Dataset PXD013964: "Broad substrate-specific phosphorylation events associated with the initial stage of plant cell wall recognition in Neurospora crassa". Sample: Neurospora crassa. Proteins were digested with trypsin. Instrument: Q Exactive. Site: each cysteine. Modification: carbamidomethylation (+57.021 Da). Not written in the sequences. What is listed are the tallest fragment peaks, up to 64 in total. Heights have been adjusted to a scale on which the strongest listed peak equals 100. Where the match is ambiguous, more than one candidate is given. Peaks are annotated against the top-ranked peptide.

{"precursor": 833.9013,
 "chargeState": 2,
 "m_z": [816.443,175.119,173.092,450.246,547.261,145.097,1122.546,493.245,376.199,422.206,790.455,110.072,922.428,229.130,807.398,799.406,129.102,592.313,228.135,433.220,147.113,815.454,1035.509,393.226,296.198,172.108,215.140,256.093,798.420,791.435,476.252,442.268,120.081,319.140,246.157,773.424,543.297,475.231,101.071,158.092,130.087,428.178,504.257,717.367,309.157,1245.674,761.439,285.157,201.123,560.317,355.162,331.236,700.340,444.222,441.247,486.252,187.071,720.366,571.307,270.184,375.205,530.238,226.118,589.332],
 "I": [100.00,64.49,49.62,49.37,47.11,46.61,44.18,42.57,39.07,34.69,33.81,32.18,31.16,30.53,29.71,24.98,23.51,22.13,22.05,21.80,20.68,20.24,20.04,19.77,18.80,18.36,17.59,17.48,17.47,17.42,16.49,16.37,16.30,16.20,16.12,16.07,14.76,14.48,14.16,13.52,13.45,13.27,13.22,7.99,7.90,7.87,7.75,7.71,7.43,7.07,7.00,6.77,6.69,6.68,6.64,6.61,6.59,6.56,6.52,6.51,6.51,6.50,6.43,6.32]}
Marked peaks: b2 (173.092), a2 (145.097), y12 (1122.546), y5 (493.245), y4 (422.206), y10 (922.428), y9 (807.398), y1-H2O (129.102), y6 (592.313), int(GAV) (228.135), y1 (147.113), y11 (1035.509), y5-H2O (475.231), y1-NH3 (130.087), b5-H2O (428.178), y8 (720.366)
Top hit: TAEGSVSLDSGAVASGMK (near certain)
Chemical formula: C67H115N19O28S
Monoisotopic mass: 1665.7880 Da
Precursor error: +0.0 ppm
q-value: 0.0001
Source protein: Mitochondrial outer membrane beta-barrel protein Tob55 (tob55, V5IKW7)
Residues: 447-464
Taxon: Neurospora crassa
Neutral mass: 1665.788 Da
Residues the ladder does not order: T1-A2, E3-V6, G11-A12, S15-M17